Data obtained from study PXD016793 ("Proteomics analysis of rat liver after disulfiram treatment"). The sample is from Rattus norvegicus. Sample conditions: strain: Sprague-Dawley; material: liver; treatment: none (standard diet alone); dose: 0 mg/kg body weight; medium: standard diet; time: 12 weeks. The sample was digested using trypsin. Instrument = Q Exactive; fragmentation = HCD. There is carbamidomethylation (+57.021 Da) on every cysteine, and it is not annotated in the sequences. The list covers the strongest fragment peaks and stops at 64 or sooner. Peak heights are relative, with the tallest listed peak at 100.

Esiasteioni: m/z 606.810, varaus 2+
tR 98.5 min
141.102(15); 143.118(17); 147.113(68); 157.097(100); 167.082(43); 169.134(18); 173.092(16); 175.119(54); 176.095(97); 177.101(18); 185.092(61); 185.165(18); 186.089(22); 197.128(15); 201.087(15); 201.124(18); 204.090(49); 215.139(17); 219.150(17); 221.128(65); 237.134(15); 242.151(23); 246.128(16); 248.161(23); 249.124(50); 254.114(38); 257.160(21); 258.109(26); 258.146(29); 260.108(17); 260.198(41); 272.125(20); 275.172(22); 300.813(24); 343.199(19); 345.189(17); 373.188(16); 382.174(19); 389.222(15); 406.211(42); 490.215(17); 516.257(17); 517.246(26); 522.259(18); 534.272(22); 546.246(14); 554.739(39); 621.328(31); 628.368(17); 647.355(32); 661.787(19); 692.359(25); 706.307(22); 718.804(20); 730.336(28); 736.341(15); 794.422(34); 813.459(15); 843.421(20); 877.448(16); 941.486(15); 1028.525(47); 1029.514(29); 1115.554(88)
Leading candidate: PSSFFLQMQK (almost certain)
Chemical formula: C56H85N13O15S | Explained intensity: 41% | Backbone bonds with an ion: 9 of 9 | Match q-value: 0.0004 | Protein: Cordon-bleu WH2 repeat protein-like 1 (Cobll1, A0ABK0LX00) | Position in protein: 934-943 | Precursor neutral mass: 1211.605 Da | Order taken from the database: none
Marked peaks:
141.102(15) n/a; 143.118(17) n/a; 147.113(68) y1; 157.097(100) a2; 167.082(43) b2-H2O; 169.134(18) n/a; 173.092(16) n/a; 175.119(54) n/a; 176.095(97) n/a; 177.101(18) n/a; 185.092(61) b2; 185.165(18) n/a; 186.089(22) n/a; 197.128(15) n/a; 201.087(15) n/a; 201.124(18) n/a; 204.090(49) n/a; 215.139(17) n/a; 219.150(17) n/a; 221.128(65) n/a; 237.134(15) n/a; 242.151(23) n/a; 246.128(16) n/a; 248.161(23) n/a; 249.124(50) n/a; 254.114(38) b3-H2O; 257.160(21) y2-H2O; 258.109(26) n/a; 258.146(29) y2-NH3; 260.108(17) n/a; 260.198(41) n/a; 272.125(20) b3; 275.172(22) y2; 300.813(24) n/a; 343.199(19) n/a; 345.189(17) n/a; 373.188(16) internal LQM; 382.174(19) internal SFF; 389.222(15) n/a; 406.211(42) y3; 490.215(17) n/a; 516.257(17) y4-H2O; 517.246(26) y4-NH3; 522.259(18) n/a; 534.272(22) y4; 546.246(14) n/a; 554.739(39) n/a; 621.328(31) n/a; 628.368(17) n/a; 647.355(32) y5; 661.787(19) n/a; 692.359(25) n/a; 706.307(22) n/a; 718.804(20) n/a; 730.336(28) n/a; 736.341(15) n/a; 794.422(34) y6; 813.459(15) n/a; 843.421(20) n/a; 877.448(16) n/a; 941.486(15) y7; 1028.525(47) y8; 1029.514(29) n/a; 1115.554(88) y9